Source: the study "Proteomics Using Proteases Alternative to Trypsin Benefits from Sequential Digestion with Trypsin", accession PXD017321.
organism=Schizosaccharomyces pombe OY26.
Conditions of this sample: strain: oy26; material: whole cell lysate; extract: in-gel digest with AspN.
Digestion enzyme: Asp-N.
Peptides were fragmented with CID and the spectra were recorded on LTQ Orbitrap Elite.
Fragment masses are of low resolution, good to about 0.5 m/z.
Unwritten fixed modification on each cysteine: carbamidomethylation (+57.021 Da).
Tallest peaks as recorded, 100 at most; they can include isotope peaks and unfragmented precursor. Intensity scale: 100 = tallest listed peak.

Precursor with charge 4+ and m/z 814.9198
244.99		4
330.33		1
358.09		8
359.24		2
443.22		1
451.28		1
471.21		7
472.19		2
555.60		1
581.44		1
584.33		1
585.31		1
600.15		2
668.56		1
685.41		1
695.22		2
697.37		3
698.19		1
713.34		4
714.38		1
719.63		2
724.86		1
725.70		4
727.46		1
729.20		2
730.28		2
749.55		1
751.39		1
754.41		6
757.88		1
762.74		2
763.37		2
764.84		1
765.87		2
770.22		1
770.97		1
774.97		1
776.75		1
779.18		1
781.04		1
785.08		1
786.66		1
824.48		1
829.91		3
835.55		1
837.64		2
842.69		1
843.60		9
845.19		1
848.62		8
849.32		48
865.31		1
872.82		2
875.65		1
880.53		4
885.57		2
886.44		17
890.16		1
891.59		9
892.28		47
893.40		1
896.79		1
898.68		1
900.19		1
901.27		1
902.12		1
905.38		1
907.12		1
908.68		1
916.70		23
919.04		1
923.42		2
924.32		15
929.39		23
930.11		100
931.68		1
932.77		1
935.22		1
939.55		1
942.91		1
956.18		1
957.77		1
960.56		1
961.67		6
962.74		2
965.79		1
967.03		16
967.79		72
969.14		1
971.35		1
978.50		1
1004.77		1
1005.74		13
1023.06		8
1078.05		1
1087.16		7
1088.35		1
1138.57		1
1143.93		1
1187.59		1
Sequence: DEIILEGNSLENVSQSAANIKQICNVRNK, 65%; or DEIIIEGNSLENVSQSAANIKQICNVRNK, 25%
Measured neutral mass: 3255.650 Da
Assignments, taking the likeliest candidate: {"872.82": "y15++", "1087.16": "y19++", "829.91": "y22+++ +NSL", "892.28": "y24+++ +EG", "929.39": "y25+++ +L", "967.03": "y26+++ +I", "244.99": "b2 +DE", "358.09": "b3 +I", "471.21": "b4 +I", "713.34": "b6 +LE", "886.44": "y7-NH3", "891.59": "b17-H2O++", "359.24": "b3 iso1", "472.19": "b4 iso1", "714.38": "b6 iso1"}